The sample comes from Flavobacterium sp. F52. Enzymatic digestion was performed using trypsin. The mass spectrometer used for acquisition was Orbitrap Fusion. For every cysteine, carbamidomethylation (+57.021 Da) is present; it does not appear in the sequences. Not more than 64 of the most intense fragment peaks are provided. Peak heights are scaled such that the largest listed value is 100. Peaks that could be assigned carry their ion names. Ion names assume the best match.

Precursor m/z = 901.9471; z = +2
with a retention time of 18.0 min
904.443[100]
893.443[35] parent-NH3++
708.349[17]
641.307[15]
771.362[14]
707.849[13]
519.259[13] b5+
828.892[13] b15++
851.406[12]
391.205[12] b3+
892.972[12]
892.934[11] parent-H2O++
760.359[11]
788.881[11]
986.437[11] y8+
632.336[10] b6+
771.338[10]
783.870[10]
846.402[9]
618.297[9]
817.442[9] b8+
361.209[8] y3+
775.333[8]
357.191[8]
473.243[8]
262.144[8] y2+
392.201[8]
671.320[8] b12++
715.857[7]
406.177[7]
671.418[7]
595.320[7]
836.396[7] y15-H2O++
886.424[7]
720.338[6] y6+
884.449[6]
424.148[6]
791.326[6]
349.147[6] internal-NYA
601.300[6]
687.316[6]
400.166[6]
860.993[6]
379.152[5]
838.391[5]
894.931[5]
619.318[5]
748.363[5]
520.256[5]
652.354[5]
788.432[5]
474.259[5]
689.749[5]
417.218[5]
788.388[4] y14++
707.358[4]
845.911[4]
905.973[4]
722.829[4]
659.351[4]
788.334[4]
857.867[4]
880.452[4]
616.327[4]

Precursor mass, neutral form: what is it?
It is 1801.880 Da, since (m/z − 1.00728) × 2 gives that value.

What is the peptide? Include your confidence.
INYAGLGKHEEETVDK (secure, 99%)

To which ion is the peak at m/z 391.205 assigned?
Peak at m/z 391.205, assigned b3+: the first 3 residues (INY), charge 1+.

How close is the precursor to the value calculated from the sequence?
That is an error of -2.8 ppm, since the calculated m/z is 901.9496.

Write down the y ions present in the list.
y2, y3, y6, y8 and y14.